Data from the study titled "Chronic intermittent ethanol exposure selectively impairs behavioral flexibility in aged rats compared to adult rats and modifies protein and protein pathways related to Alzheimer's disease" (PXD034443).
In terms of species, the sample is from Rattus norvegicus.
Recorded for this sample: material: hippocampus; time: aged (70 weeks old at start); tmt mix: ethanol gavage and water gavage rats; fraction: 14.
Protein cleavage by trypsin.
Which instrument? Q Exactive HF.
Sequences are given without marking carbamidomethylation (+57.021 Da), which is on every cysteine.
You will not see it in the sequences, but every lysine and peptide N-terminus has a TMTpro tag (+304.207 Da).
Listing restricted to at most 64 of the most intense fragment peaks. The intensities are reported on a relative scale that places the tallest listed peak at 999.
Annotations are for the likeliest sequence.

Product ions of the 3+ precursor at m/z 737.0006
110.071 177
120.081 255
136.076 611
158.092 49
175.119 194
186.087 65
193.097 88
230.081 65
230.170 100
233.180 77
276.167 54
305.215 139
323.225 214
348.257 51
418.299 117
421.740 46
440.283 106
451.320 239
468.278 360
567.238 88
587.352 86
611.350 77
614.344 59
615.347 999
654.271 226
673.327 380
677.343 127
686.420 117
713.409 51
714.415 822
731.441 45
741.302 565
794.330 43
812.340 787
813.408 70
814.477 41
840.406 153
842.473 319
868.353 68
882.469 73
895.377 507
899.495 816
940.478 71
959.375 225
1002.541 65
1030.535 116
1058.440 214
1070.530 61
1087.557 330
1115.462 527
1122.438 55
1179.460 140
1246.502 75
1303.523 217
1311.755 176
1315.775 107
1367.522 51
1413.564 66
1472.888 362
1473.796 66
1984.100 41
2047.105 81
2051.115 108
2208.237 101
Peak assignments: {"imm F": 120.081, "imm Y": 136.076, "y1-NH3": 158.092, "y1": 175.119, "QG internal": 186.087, "y2": 276.167, "whole tag": 305.215, "a1": 440.283, "b1": 468.278, "y4": 567.238, "a2": 587.352, "b2": 615.347, "y5": 654.271, "a3": 686.420, "b3": 714.415, "y6": 741.302, "y7-H2O": 794.330, "y7": 812.340, "a4": 814.477, "b4": 842.473, "b5-NH3": 882.469, "y8-CH4SO": 895.377, "b5": 899.495, "y8": 959.375, "a6": 1002.541, "b6": 1030.535, "y9-CH4SO": 1058.440, "b7-NH3": 1070.530, "b7": 1087.557, "y10-CH4SO": 1115.462, "y9": 1122.438, "y10": 1179.460, "y11-CH4SO": 1246.502, "y12-CH4SO": 1303.523, "y12": 1367.522}
Best match: YFVQGMGYM[Oxidation]ASSCMTR - near certain, 99%
Mods: oxidation on M9; Chemical formula: C88[13C]7H146N22[15N]2O28S4; Bond coverage: 14 of 15; Measured neutral mass: 2207.980 Da; Residues the ladder does not order: C13-M14